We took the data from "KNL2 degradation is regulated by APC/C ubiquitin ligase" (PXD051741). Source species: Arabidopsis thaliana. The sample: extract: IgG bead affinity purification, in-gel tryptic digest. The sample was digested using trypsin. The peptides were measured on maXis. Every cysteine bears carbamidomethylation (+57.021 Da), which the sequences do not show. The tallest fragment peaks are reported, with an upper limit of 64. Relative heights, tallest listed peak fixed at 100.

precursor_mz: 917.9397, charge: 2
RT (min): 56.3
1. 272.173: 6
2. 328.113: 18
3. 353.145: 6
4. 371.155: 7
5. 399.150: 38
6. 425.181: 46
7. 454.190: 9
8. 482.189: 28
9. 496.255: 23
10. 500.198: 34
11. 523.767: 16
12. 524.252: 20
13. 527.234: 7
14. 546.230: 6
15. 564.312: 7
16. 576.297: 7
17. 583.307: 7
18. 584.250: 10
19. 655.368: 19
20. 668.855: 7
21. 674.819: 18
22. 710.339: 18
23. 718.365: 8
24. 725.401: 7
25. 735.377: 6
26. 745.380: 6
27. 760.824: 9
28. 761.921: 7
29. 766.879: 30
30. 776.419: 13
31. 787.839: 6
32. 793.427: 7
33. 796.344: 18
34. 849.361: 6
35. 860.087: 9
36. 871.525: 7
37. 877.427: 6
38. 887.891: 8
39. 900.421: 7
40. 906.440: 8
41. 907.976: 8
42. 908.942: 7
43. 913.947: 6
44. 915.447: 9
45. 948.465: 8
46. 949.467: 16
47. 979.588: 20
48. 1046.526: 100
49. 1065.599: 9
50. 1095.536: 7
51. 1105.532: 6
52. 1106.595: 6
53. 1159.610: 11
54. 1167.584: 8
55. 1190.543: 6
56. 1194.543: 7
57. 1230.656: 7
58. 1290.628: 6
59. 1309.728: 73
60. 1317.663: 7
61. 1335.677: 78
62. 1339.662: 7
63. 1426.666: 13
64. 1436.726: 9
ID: (+26.02)-EGDATPFTDVTVDNISK
Chance of being right: 40%
Close rivals: -
Precursor neutral mass: 1833.865 Da
Peak labels: y12 at 1335.677 | b4 at 399.150 | b5 at 500.198 | b5-H2O at 482.189 | b3 at 328.113 | y7 at 776.419 | y13 at 1436.726 | a4 at 371.155 | y12-H2O at 1317.663 | y5 at 576.297 | y14-H2O^2 at 745.380